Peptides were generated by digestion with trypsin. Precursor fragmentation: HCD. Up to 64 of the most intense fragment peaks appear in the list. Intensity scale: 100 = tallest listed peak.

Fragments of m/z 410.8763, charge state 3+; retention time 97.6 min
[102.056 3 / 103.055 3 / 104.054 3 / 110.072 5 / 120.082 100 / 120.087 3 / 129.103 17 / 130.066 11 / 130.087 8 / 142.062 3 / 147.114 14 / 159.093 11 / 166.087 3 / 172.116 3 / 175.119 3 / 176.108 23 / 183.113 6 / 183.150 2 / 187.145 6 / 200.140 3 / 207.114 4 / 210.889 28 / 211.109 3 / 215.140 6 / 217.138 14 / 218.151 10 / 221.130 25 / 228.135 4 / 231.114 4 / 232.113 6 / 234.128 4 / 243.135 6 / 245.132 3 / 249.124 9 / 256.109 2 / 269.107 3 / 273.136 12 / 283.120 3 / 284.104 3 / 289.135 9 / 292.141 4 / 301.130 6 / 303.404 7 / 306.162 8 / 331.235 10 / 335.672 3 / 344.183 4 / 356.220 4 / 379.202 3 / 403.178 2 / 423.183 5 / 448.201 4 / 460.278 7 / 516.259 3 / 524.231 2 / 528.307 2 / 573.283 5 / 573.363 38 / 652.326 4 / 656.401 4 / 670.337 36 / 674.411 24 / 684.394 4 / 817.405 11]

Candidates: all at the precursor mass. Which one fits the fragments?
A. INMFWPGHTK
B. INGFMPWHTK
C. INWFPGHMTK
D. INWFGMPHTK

INWFPGHMTK, candidate C.

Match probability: 0.99
Peak assignments:
mz,ion
147.114,y1 +K
379.202,y3 +MT
516.259,y4 +H
573.283,y5 +G
670.337,y6 +P
335.672,y6++
817.405,y7 +F
228.135,b2 +IN
129.103,y1-H2O
130.087,y1-NH3
652.326,y6-H2O
211.109,b2-NH3
200.140,a2
292.141,PGH internal
423.183,PGHM internal
448.201,NWF internal
524.231,PGHMT internal
104.054,immonium M
110.072,immonium H
120.082,immonium F
159.093,immonium W